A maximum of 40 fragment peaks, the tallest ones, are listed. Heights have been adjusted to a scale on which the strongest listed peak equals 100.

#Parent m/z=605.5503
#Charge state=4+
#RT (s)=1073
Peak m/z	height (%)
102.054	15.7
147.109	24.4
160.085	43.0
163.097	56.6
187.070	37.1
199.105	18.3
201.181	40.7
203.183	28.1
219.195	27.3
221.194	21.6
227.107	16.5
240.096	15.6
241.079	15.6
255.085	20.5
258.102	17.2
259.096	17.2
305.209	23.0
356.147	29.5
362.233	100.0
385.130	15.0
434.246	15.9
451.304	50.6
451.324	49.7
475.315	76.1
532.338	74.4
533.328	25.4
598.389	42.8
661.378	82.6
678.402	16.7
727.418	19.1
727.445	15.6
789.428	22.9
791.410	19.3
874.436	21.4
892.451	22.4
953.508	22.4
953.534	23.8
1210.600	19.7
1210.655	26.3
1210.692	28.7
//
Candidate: [+304.2054]-GIGEQSGEQEM[+15.9949]PEEFK[+304.2054]
Est. probability: 99%
Modifications: an iTRAQ 8-plex tag on the N-terminus, oxidation on M11 and an iTRAQ 8-plex tag on K16; Formula: C89[13C]14H163N25[15N]2O37S; Calculated monoisotopic mass: 2418.1834 Da; Bond coverage: 9 of 15; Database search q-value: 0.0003; Protein: Multidrug RND transporter (TEU_02095, A0A097QRX3); Location: 389-404; Protein's organism: Thermococcus eurythermalis; Measured neutral mass: 2418.172 Da; Order not fixed by the main ion series: S6-M11, P12-E13
Ions assigned:
- 451.324: y1
- 598.389: y2
- 727.418: y3
- 953.534: y5
- 362.233: b1
- 475.315: b2
- 532.338: b3
- 661.378: b4
- 789.428: b5
- 102.054: E immonium
- 305.209: tag ion

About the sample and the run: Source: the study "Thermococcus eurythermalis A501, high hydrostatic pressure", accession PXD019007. The sample was prepared from Thermococcus eurythermalis. Quantitative proteomics of the hyperthermophilic, piezophilic archaeon Thermococcus eurythermalis A501 under extreme stresses, here high hydrostatic pressure. Cells grown at 40 MPa (at 85°C and 95°C) were compared with the optimal condition (85°C, pH 7, 2.3% NaCl, 10 MPa), using quadruplicate cultures and 8-plex iTRAQ labelling. Cells lysed in urea/thiourea/CHAPS, reduced, alkylated, acetone precipitated, trypsin digested, 8-plex iTRAQ labelled, pooled, SCX fractionated into 20 fractions; nano-LC C18 35 min gradient, TripleTOF 5600 IDA. Recorded for this sample: strain: A501; material: cells; medium: Thermococcales rich medium; genome: CP008887-CP008888. For digestion, trypsin was used. Measurements were performed with TripleTOF 5600 as the instrument.